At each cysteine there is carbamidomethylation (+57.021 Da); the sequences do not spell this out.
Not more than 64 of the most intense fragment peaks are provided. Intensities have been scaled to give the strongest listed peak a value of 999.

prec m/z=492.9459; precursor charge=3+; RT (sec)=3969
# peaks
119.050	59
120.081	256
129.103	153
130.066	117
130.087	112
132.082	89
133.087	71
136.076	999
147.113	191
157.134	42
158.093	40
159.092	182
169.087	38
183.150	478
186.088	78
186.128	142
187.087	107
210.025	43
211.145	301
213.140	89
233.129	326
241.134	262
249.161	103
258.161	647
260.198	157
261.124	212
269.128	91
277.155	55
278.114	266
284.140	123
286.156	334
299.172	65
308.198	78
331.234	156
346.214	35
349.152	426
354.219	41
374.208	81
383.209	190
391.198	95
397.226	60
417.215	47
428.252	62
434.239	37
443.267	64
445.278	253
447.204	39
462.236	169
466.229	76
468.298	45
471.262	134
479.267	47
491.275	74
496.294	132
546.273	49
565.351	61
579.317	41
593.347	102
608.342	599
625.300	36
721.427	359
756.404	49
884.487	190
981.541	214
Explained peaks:
- 129.10: y1-H2O
- 130.09: y1-NH3
- 136.08: immonium Y
- 147.11: y1
- 158.09: int. NA-CO
- 159.09: immonium W
- 183.15: int. PL-CO
- 186.09: int. NA
- 211.15: int. PL
- 233.13: int. PY-CO
- 249.16: int. YI-CO
- 258.16: a2
- 260.20: y2
- 261.12: int. PY
- 277.16: int. YI
- 278.11: int. YN
- 286.16: b2
- 299.17: int. NAL
- 308.20: int. PLP
- 331.23: y3
- 349.15: int. YNA
- 374.21: int. LPY
- 383.21: b3
- 391.20: int. IYN
- 428.25: y4-NH3
- 434.24: y7-NH3++
- 445.28: y4
- 462.24: int. IYNA
- 468.30: a4
- 471.26: int. PLPY
- 491.28: y8++
- 496.29: b4
- 565.35: a5
- 593.35: b5
- 608.34: y5
- 721.43: y6
- 756.40: b6
- 884.49: y7
- 981.54: y8
Potential peptides:
  WVPLPYIYNALK, probability 0.99
PTMs: none
Calculated mass: 1475.8177 Da
Backbone bonds with an ion: 10 of 11
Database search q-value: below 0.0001
Order not shown by the fragments: W1-V2

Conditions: The specimen is from Fusarium graminearum. Stress granule-enriched fraction separated by SDS-PAGE; bands excised and trypsin digested; EASY-nLC-1000 with PepMap C18, 90 min gradient; Q Exactive, positive mode, data-dependent top-10 HCD. Experimental condition: extract: stress granule-enriched fraction. Digest: trypsin. Acquired on Q Exactive.